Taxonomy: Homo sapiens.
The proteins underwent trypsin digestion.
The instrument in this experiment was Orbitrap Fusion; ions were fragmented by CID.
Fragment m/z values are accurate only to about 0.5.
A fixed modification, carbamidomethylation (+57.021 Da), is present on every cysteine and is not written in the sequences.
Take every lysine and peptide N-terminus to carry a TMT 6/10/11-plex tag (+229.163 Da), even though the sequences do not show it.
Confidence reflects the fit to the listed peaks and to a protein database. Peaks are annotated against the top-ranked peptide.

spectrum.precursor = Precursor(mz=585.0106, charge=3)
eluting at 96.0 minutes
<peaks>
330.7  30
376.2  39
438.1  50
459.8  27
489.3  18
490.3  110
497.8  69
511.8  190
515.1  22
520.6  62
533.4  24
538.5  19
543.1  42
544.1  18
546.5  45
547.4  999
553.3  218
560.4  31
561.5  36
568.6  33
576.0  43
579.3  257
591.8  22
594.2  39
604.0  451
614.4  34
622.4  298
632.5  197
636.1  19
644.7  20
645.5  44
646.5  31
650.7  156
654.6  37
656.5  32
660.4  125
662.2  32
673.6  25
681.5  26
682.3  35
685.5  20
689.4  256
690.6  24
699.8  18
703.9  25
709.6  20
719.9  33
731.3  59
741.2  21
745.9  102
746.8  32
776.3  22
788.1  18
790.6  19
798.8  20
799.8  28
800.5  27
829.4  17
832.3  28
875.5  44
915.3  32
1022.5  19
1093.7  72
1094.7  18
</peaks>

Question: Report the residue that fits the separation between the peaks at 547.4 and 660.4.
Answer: Spacing 113.0 -> leucine or isoleucine (L/I), residue mass 113.1.

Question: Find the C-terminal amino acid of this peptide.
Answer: Lysine [K].

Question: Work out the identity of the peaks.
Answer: y1 +K = 376.2; y2 +N = 490.3; y3 +G = 547.4; y4 +I = 660.4; b3 +RSS = 560.4; b6 +IMA = 875.5; b7 +F = 1022.5; b7²⁺ = 511.8; b8 +A = 1093.7; b9²⁺ +I = 604.0; b10²⁺ +G = 632.5; b11²⁺ +N = 689.4; p-H2O³⁺ = 579.3; b8 isotope = 1094.7

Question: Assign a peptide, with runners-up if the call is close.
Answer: RSSIMAFAIGNK
P(correct): 99%
Not ruled out: -

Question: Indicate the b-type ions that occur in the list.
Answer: b3, b6, b7, b8, b9, b10 and b11.

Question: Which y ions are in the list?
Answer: y1, y2, y3 and y4.

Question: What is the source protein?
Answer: Collagen alpha-3(VI) chain (COL6A3, P12111), residues 574 to 585.

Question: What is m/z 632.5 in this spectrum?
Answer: It is b10²⁺ at m/z 632.5: the first 10 residues (RSSIMAFAIG), charge 2+.